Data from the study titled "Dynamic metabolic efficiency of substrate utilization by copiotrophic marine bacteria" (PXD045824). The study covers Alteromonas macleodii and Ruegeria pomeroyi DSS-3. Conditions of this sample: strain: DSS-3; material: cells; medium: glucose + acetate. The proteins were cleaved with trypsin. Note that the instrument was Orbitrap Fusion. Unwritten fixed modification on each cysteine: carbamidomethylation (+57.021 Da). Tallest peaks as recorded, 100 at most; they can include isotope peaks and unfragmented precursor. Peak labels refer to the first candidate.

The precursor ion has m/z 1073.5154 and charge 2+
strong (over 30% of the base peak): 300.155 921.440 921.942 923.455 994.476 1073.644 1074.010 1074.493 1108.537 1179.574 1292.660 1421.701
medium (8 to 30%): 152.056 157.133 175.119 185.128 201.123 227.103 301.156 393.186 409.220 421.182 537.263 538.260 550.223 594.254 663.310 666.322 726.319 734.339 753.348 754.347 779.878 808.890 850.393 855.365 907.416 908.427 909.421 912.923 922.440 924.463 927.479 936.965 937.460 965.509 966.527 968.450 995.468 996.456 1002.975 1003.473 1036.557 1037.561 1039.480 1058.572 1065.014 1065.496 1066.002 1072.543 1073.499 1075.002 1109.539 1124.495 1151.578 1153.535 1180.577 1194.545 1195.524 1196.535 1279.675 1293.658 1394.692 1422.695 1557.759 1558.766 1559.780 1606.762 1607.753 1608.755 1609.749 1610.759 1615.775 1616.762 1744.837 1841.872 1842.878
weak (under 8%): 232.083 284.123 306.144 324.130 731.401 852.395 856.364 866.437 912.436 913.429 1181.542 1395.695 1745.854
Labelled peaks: 175.119 is y(1), 731.401 is y(7), 936.965 is y(17)^2+, 937.460 is y(17)^2+ isotope, 965.509 is y(9), 1036.557 is y(10), 1037.561 is y(10) isotope, 1065.014 is parent-NH3^2+, 1151.578 is y(11), 1279.675 is y(12), 1394.692 is y(13), 1395.695 is y(13) isotope, 1557.759 is y(14)
First choice: GSEPAFYDKDAPHGLSELGR
Confidence: 90%
Monoisotopic mass: 2145.0127 Da
Share of listed intensity explained: 9%
Backbone bonds with an ion: 9 of 19
Species: Ruegeria pomeroyi
Order taken from the database: G1-E3, P4-F6, P12-H13, G14-G19
Likely also present: AAYPEGHELANAGLSGAEAYR/2 at m/z 1074.01, with 306.144 is b(3), 409.220 is y(3), 538.260 is y(4), 666.322 is y(6), 726.319 is b(7), 753.348 is y(7), 855.365 is b(8), 866.437 is y(8), 923.455 is y(9), 968.450 is b(9), 1039.480 is b(10), 1108.537 is y(11), 1179.574 is y(12), 1292.660 is y(13), 1421.701 is y(14), 1558.766 is y(15), 1609.749 is b(17), 1615.775 is y(16), 1841.872 is y(18)